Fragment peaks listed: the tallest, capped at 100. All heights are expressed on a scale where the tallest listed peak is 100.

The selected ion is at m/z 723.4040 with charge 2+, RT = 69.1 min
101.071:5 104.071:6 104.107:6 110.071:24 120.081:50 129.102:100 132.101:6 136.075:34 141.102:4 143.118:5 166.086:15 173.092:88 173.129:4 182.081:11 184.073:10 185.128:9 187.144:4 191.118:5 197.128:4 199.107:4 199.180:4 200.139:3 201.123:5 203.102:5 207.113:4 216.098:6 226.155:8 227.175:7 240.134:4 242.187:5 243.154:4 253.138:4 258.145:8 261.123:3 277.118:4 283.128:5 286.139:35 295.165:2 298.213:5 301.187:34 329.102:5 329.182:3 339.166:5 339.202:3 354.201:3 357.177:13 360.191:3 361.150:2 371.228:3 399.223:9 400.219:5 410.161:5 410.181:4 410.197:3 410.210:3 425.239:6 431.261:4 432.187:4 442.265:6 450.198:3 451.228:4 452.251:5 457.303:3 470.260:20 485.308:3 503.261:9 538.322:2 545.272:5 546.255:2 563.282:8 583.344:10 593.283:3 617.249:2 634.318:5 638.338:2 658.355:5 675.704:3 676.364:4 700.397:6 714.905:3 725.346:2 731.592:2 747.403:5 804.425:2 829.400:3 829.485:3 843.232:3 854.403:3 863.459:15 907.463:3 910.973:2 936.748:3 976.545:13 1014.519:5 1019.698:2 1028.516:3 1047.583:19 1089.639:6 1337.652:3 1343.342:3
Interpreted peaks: 136.075 -> imm Y, 173.092 -> y2, 258.145 -> a3, 286.139 -> b3, 298.213 -> internal ILA, 301.187 -> y3, 371.228 -> a4, 399.223 -> b4, 400.219 -> internal NTAL, 442.265 -> a5, 450.198 -> internal YNTA, 452.251 -> b5-H2O, 470.260 -> b5, 485.308 -> y5, 583.344 -> b6, 700.397 -> y7, 863.459 -> y8, 976.545 -> y9, 1014.519 -> b10-H2O, 1047.583 -> y10
Best candidate: GDILALYNTALKPG
P(correct): 99%
Alternatives: none
Molecular formula: C66H108N16O20
Calculated monoisotopic mass: 1444.7926 Da
Mass error: +0.6 ppm
Explained intensity: 39%
Bonds covered: 8 of 13
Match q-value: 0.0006
Protein's organism: Homo sapiens
Order taken from the database: G1-I3, N8-T9, A10-L11, P13-G14

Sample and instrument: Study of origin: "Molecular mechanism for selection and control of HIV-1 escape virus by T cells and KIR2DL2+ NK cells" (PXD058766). The study's record names Homo sapiens and Human immunodeficiency virus 1. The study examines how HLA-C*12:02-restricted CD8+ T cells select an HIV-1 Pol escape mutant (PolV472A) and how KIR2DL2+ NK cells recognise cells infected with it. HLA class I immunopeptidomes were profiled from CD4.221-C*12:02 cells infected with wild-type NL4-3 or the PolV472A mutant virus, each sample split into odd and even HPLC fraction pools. Recorded for this sample: strain: CD4.221-C*12:02; material: B lymphoblastoid cells; treatment: HIV-1 NL4-3 PolV472A infection; genotype: virus Pol V472A mutant; time: 3 days post infection; extract: HLA class I peptides (W6/32 immunoprecipitation); fraction: even fraction pool. The analysis was done without digesting the sample with a protease. Measurements were performed with Q Exactive HF as the instrument.